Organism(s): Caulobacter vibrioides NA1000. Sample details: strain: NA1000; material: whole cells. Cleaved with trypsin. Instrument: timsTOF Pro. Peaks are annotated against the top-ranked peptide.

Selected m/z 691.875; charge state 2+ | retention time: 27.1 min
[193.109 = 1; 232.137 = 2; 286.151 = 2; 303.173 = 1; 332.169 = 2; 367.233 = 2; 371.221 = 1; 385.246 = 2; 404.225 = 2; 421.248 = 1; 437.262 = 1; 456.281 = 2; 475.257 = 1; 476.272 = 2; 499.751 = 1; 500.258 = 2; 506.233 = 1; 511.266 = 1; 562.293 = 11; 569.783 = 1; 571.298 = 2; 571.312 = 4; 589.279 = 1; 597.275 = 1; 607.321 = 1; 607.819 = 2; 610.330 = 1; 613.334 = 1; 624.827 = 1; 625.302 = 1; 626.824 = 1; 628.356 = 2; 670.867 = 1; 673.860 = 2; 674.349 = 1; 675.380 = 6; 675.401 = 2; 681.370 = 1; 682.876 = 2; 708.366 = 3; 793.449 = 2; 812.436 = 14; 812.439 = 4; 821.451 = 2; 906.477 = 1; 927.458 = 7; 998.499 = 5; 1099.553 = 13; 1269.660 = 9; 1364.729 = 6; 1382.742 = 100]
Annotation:
232.137,y(2)
286.151,y(3)-NH3
303.173,y(3)
367.233,b(4)-H2O
385.246,b(4)
404.225,y(4)
456.281,b(5)
475.257,y(5)
499.751,y(10)^2
562.293,y(6)
571.312,b(6)
626.824,y(13)-NH3^2
675.380,y(7)
682.876,precursor-H2O^2
708.366,b(7)
812.436,y(8)
821.451,b(8)
927.458,y(9)
998.499,y(10)
1099.553,y(11)
1269.660,y(13)
1382.742,precursor
Peptide: LGITADHLSATAGR, 99%
Modifications: none
Theoretical neutral mass: 1381.7314 Da
Intensity explained: 80%
Cleavages seen: 11 of 13
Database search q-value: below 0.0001
Species: Caulobacter vibrioides
Neutral mass: 1381.735 Da
Order taken from the database: G2-I3, G13-R14